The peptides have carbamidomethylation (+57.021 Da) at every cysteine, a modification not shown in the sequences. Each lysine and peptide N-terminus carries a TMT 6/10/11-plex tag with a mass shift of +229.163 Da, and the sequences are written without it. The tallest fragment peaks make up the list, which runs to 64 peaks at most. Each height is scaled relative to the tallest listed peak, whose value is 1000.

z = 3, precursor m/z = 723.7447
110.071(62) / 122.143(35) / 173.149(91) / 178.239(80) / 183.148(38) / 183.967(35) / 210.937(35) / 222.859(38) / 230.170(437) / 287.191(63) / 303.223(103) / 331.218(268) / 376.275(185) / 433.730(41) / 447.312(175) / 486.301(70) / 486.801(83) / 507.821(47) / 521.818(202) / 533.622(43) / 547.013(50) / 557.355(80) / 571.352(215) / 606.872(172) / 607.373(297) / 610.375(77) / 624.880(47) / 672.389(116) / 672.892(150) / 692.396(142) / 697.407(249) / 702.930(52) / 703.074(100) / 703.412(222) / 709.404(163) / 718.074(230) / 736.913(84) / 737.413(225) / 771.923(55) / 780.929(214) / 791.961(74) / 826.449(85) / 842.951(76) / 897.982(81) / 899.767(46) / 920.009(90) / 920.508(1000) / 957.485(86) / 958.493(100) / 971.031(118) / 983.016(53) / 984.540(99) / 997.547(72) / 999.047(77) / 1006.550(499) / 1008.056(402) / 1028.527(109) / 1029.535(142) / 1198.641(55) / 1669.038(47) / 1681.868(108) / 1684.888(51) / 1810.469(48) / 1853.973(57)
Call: TPGKEAVAMESYAK [0.99]
Mods: only the fixed ones | Calculated monoisotopic mass: 2168.2120 Da | Error: +0.1 ppm | Explained intensity: 39% | Backbone bonds with an ion: 10 of 13 | Organism: Felis catus | Observed mass: 2168.212 Da | Order taken from the database: P2-E5
Assignments: whole tag (230.170) | a1 (303.223) | b1 (331.218) | y1 (376.275) | y2 (447.312) | b5++ (486.301) | b5++ iso1 (486.801) | b6++ (521.818) | b7++ (571.352) | b8++ (606.872) | y3 (610.375) | b9++ (672.389) | b9++ iso1 (672.892) | y4 (697.407) | p-NH3+++ (718.074) | b10++ (736.913) | y5 (826.449) | y13++ (920.009) | y6 (957.485) | y6 iso1 (958.493) | y7 (1028.527) | y9 (1198.641)

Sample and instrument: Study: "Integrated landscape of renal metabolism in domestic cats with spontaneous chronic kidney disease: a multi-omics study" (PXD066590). The origin of the sample is Felis catus. Digestion of the proteins employed trypsin. Measured on Orbitrap Fusion Lumos.